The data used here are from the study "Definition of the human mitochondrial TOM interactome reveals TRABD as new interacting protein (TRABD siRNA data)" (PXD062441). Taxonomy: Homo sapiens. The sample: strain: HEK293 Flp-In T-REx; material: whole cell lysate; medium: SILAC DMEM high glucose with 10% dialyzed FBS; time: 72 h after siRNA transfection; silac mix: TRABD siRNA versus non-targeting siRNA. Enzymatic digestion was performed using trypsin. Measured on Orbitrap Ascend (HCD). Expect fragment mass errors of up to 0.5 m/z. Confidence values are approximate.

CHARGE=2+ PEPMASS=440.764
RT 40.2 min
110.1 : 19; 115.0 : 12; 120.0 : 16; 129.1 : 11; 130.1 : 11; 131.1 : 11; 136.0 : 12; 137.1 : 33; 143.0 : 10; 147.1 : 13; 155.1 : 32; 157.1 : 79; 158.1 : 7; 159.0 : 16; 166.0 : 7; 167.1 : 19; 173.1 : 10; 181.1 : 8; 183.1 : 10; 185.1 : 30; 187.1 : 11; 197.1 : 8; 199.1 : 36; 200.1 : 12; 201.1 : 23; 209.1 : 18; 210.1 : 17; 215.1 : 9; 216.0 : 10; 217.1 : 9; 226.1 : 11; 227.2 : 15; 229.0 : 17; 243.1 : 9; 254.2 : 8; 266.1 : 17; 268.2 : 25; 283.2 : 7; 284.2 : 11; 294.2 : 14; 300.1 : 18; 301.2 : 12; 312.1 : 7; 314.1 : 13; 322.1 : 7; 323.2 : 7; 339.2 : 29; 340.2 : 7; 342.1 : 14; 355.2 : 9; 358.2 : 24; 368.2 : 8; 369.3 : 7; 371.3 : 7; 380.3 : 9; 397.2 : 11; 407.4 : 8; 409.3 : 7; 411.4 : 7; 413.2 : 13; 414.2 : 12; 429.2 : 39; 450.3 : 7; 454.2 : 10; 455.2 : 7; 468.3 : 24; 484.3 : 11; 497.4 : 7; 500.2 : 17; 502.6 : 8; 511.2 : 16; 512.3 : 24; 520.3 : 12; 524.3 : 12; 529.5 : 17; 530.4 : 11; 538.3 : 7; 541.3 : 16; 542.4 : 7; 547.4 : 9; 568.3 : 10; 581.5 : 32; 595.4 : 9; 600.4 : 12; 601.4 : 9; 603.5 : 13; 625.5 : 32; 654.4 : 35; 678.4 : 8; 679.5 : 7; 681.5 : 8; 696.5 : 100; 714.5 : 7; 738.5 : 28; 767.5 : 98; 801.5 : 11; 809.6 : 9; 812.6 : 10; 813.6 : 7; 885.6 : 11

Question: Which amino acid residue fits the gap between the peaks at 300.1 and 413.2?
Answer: gap=113.1; residue=leucine or isoleucine (L/I); residue mass=113.1

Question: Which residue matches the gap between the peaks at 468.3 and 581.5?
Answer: Gap of 113.2 observed, consistent with residue mass 113.1 for leucine or isoleucine (L/I).

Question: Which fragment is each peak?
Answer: 137.1 -> y1-18, 155.1 -> y1, 157.1 -> a2, 167.1 -> b2-18, 185.1 -> b2, 268.2 -> y2, 300.1 -> b3, 322.1 -> y3-17, 339.2 -> y3, 413.2 -> b4, 450.3 -> y4-18, 468.3 -> y4, 524.3 -> b5-18, 581.5 -> y5, 678.4 -> y6-18, 696.5 -> y6, 767.5 -> y7

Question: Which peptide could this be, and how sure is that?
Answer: LADLEALK[Label:13C(6)15N(2)] - probable / IADIEALK[Label:13C(6)15N(2)] - unlikely
The sequence fits with Ile and with Leu.

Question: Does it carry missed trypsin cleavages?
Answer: No.

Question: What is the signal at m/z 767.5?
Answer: At m/z 767.5 the ion is y7, which denotes the last 7 residues (ADLEALK), charge 1+.

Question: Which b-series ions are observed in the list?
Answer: b2, b3 and b4.

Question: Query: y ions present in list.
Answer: y1, y2, y3, y4, y5, y6 and y7.